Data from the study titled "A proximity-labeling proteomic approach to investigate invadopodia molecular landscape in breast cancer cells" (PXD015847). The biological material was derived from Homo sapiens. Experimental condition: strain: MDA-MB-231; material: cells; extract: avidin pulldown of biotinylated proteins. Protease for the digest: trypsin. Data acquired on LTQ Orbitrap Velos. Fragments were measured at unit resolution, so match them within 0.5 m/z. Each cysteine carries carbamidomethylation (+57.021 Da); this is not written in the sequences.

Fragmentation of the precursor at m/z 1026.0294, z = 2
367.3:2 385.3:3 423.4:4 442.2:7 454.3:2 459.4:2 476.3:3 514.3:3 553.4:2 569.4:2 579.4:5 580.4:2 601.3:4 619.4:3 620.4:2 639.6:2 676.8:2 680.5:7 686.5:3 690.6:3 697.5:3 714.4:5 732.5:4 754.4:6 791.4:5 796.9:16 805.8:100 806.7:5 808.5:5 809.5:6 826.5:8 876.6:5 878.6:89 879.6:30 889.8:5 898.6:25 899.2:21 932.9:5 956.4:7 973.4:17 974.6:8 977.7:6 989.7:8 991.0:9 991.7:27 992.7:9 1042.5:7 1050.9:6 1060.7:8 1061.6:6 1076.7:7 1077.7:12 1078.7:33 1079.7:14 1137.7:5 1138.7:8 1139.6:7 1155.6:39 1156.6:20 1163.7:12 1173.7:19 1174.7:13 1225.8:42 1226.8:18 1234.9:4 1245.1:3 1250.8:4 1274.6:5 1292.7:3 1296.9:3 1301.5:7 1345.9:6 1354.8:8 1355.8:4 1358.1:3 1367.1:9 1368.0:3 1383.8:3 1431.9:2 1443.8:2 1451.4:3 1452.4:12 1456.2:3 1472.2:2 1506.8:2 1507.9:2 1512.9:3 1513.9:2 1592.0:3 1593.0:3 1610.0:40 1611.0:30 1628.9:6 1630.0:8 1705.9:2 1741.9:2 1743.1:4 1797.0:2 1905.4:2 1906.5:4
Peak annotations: y3 +LYK = 423.4, y8 = 878.6, y9 +L = 991.7, y10 +S = 1078.7, y11 +F = 1225.8, y14 +GTE = 1512.9, y15 +P = 1610.0, y15²⁺ = 805.8, y16²⁺ +W = 898.6, b3 +[Acetyl]-VNW = 442.2, b6 +PGT = 697.5, b7 +E = 826.5, b8 +F = 973.4, b10 +SL = 1173.7, b15 = 1628.9, b16 +L = 1741.9, b7-H2O = 808.5, b7-NH3 = 809.5, b9-H2O = 1042.5, b10-H2O = 1155.6, b9 or y10-H2O = 1060.7, y8 isotope = 879.6, y9 isotope = 992.7, y10 isotope = 1079.7, b10 isotope = 1174.7, y11 isotope = 1226.8, y14 isotope = 1513.9, y15 isotope = 1611.0
Candidate: [Acetyl]-VNWPGTEFSLPTTGVLYK
P(correct): 85%
Competing matches: none of these (confidence 15%)
Mass error: +1.5 ppm | Source protein: Endoplasmic reticulum lectin 1 (ERLEC1, Q96DZ1) | Position in protein: 45-62